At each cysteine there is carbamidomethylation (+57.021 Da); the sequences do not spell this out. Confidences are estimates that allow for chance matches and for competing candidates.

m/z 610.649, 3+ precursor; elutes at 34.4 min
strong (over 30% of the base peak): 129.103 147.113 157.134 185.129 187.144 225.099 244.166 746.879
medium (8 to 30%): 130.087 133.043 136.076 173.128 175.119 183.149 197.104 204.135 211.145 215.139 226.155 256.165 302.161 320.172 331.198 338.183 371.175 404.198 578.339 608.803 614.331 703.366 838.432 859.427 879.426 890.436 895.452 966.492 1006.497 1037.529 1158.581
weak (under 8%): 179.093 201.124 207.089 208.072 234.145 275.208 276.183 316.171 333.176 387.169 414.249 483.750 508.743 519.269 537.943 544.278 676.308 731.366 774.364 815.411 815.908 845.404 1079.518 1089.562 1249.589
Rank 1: LSHSGLRPHACPLCPK (prob. 99%)
Mods: only the fixed ones
Monoisotopic mass: 1828.9189 Da
Intensity explained: 45%
Cleavages seen: 10 of 15
Protein: Zinc finger protein 579 (ZNF579, Q8NAF0)
Protein positions: 64-79
Organism: Homo sapiens
Observed mass: 1828.925 Da
Interpreted peaks: y2 244.166 | y1-H2O 129.103 | y1 147.113 | y13 2+ 746.879 | y2-H2O 226.155 | y3 404.198 | y5 614.331 | y1-NH3 130.087 | b3-H2O 320.172 | imm. C(cam) 133.043 | y12 2+ 703.366 | internal CPL 371.175 | b3 338.183 | a2 173.128 | b11 2+ 608.803 | y6 774.364 | y9 1079.518 | internal SGLR 414.249 | b2 201.124 | y3-NH3 387.169 | y14 2+ iso1 815.908 | y7 845.404 | y14 2+ 815.411

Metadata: Sampled organism(s): Homo sapiens. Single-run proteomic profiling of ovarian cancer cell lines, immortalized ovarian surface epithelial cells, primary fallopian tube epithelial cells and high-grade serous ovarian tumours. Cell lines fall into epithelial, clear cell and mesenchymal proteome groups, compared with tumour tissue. Recorded for this sample: material: cell line; strain: OVCAR5. The proteins had been digested by trypsin. These are HCD spectra.